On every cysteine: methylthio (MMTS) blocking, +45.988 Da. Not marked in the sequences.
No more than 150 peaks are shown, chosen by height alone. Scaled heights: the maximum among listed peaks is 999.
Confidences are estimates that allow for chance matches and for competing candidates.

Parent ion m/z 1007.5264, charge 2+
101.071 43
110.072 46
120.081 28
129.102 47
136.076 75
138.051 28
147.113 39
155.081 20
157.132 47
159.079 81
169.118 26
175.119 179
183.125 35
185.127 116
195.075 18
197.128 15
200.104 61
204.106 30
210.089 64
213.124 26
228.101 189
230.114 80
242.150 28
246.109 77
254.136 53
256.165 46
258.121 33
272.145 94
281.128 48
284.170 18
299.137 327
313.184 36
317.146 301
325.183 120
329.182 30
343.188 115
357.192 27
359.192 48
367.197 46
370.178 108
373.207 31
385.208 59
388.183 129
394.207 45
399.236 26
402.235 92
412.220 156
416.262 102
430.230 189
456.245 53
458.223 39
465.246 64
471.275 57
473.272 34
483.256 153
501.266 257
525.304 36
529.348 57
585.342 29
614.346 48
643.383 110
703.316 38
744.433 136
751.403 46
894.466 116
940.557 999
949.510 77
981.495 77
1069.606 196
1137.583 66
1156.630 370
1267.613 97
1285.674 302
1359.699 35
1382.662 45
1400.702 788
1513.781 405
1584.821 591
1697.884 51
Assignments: imm Q 101.071 | int. AI-CO 157.132 | b2 159.079 | y1 175.119 | int. AI 185.127 | int. PV 197.128 | b3-H2O 228.101 | int. IQ 242.150 | b3 246.109 | int. AIA 256.165 | b4-H2O 299.137 | b4 317.146 | int. TNI 329.182 | int. SSAI 359.192 | y3-NH3 399.236 | a5 402.235 | b5-H2O 412.220 | y3 416.262 | b5 430.230 | a6 473.272 | b6-H2O 483.256 | b6 501.266 | int. PVTNI 525.304 | y4 529.348 | b7 614.346 | y5 643.383 | y6 744.433 | y8 940.557 | y9 1069.606 | y10 1156.630 | y11 1285.674 | y12 1400.702 | y13 1513.781 | y14 1584.821
Peptide candidates:
#1 ASSAIAIDESEPVTNIQIR	99%
Precursor mass error: +0.2 ppm
Share of listed intensity explained: 73%
Bonds covered: 15 of 18
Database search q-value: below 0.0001
Residues whose order the peaks leave open: A1-S2, P12-V13, Q17-I18

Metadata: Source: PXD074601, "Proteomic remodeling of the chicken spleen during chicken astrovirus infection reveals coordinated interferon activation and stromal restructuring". The analysed material came from Gallus gallus. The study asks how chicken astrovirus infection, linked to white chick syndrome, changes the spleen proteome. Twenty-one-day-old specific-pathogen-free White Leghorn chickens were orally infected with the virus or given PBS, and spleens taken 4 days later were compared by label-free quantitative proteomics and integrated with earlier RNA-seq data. The sample: strain: specific-pathogen-free White Leghorn; material: spleen; time: 4 days post-infection. Protein cleavage by trypsin. MS used: Q Exactive.